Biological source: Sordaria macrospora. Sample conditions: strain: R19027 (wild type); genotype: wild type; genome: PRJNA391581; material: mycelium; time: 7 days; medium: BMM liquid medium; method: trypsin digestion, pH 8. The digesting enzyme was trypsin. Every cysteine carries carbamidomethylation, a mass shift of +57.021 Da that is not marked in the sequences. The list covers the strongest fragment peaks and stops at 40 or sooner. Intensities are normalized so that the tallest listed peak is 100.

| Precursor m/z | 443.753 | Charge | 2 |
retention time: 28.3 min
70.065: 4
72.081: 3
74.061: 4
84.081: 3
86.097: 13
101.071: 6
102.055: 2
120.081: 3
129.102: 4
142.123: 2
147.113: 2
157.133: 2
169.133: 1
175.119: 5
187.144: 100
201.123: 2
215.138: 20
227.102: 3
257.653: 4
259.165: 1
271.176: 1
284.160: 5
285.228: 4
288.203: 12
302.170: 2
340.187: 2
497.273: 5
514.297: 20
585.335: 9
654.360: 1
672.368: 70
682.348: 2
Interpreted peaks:
  187.144 a2
  672.368 y6
  215.138 b2
  514.297 y4
  86.097 imm(L/I)
  288.203 y2
  585.335 y5
  175.119 y1
  497.273 y4-NH3
  284.160 b3-H2O
  74.061 a1
  70.065 imm(P)
  257.653 y4^2+
  227.102 int PE
  302.170 b3
  201.123 int LS
  340.187 int PEL
  102.055 imm(E)
  654.360 y6-H2O
  271.176 y2-NH3
Proposed peptide: TLSAPELR, 99%
PTMs: none; Elemental formula: C38H67N11O13; Theoretical neutral mass: 885.4920 Da; Bond coverage: 5 of 7; Protein: DUF3074 domain-containing protein (SMACR_04357, A0A8S9A535); Residues: 155-162; Organism: Sordaria macrospora